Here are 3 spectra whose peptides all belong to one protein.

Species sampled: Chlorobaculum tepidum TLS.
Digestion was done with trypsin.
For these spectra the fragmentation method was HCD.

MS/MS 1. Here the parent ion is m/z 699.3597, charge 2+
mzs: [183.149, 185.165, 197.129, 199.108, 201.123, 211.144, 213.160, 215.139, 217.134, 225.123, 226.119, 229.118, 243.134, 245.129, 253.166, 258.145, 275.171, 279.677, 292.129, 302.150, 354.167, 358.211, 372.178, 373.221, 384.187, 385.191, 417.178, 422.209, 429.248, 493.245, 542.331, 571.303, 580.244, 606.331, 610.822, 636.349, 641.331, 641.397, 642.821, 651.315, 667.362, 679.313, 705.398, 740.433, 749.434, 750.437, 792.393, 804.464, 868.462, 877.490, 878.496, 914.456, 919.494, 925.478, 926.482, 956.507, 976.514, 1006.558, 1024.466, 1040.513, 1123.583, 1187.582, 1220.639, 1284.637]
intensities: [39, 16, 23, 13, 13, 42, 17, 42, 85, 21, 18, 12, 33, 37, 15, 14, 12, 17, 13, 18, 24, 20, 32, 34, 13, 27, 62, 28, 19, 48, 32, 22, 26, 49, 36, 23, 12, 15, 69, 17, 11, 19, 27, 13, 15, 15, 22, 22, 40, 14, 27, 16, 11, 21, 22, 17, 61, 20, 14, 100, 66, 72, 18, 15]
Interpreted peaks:
* 183.149 = a2
* 211.144 = b2
* 258.145 = y2-NH3
* 275.171 = y2
* 302.150 = int(PFG)
* 358.211 = b3
* 417.178 = int(PFGD)
* 422.209 = y3
* 429.248 = y4-CH4SO
* 493.245 = y4
* 542.331 = y5-CH4SO
* 580.244 = int(PFGDY)
* 606.331 = y5
* 610.822 = y11-CH4SO(2+)
* 641.397 = y6-CH4SO
* 642.821 = y11(2+)
* 667.362 = prec-CH4SO(2+)
* 679.313 = int(PFGDYV)
* 705.398 = y6
* 792.393 = b7
* 804.464 = y7-CH4SO
* 868.462 = y7
* 919.494 = y8-CH4SO
* 976.514 = b9
* 1040.513 = y9
* 1123.583 = y10-CH4SO
* 1187.582 = y10
* 1220.639 = y11-CH4SO
* 1284.637 = y11
Top hit: IPFGDYVIAM[Oxidation]QK, probability 99%
Likely interfering peptide: RLVDTDPQYQQLVQYAR, 3+, precursor 698.37. Ions: y5 636.349, y6 749.434, y7 877.490, b8 925.478

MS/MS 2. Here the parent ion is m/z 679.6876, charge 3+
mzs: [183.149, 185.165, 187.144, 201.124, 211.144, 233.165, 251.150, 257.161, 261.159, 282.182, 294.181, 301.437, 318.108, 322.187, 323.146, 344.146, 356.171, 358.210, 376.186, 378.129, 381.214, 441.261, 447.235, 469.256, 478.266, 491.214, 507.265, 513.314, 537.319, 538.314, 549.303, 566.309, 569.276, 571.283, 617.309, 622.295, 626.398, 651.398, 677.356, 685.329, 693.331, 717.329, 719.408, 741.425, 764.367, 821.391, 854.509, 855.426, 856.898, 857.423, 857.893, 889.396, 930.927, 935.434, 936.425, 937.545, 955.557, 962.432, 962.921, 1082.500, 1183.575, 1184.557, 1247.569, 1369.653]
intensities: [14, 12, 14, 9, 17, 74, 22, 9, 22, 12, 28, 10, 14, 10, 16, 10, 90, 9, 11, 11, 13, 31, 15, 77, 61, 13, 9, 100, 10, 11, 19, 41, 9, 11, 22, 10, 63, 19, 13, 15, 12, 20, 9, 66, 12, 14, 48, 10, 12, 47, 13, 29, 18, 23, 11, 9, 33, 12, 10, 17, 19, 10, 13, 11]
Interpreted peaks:
* 257.161 = y5(2+)
* 282.182 = int(PLA)
* 322.187 = int(HLA)
* 323.146 = b3
* 507.265 = b5
* 513.314 = y5
* 622.295 = b6
* 626.398 = y6
* 693.331 = b7
* 741.425 = y7
* 764.367 = b8
* 821.391 = b9
* 854.509 = y8
* 935.434 = b10
* 937.545 = y9-H2O
* 955.557 = y9
* 1082.500 = b11
Top hit: GQHLADAAGNFTLDLPLAGR, probability 99%

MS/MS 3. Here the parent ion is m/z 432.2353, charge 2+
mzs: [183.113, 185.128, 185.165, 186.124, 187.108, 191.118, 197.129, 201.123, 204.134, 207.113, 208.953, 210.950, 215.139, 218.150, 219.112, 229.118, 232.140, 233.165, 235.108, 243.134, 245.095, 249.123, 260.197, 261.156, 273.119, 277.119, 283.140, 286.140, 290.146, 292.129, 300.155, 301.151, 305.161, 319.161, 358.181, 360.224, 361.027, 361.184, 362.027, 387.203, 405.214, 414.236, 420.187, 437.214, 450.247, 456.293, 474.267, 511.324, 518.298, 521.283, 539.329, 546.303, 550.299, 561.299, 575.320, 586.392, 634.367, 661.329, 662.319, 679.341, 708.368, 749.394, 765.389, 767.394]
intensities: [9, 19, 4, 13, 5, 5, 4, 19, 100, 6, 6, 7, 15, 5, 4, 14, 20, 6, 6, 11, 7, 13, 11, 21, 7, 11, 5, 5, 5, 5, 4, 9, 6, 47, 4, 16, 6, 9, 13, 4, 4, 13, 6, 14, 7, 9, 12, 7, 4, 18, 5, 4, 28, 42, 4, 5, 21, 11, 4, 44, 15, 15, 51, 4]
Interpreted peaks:
* 185.128 = b2
* 273.119 = y2-NH3
* 290.146 = y2
* 420.187 = y3-NH3
* 437.214 = y3
* 550.299 = y4
* 661.329 = y5-H2O
* 662.319 = y5-NH3
* 679.341 = y5
Top hit: ALELFDR, probability 95%

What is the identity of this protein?
Oxidoreductase, FAD-binding (CT0565, Q8KEW7).

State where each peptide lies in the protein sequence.
IPFGDYVIAMQK (65-76), GQHLADAAGNFTLDLPLAGR (167-186), ALELFDR (273-279).

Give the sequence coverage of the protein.
8% (39 of 494 residues).